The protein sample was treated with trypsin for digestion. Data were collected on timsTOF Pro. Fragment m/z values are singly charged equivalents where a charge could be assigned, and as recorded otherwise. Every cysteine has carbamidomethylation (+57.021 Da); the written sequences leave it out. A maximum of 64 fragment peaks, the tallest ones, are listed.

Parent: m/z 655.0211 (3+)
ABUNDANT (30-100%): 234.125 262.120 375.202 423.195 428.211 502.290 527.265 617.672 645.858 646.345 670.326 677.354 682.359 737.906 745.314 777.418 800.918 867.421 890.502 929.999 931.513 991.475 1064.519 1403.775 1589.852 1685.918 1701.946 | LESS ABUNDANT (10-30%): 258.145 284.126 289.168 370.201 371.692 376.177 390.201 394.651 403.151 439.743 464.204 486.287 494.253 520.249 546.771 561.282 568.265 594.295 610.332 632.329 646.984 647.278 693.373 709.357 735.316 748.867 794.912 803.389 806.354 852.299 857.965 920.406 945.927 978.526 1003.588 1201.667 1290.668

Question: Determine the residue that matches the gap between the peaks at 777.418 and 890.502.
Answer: The residue matching the gap of 113.084 is leucine or isoleucine (L/I), residue mass 113.084.

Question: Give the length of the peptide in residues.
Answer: 17 residues.

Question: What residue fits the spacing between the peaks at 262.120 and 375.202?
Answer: For a gap of 113.082, the match is leucine or isoleucine (L/I), with residue mass 113.084.

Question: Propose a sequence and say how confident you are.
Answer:
1. NFLNAIATDIIHLHSQR [high, 99%]

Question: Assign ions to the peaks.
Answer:
mz,ion
234.125,a2
262.120,b2
375.202,b3
502.290,y8^2
527.265,y4
610.332,y10^2
645.858,y11^2
693.373,y12-18^2
737.906,y13^2
777.418,y6
890.502,y7
1003.588,y8
1201.667,y10-18
1290.668,y11
1403.775,y12
1701.946,y15

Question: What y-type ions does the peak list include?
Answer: y4, y6, y7, y8, y10, y11, y12, y13 and y15.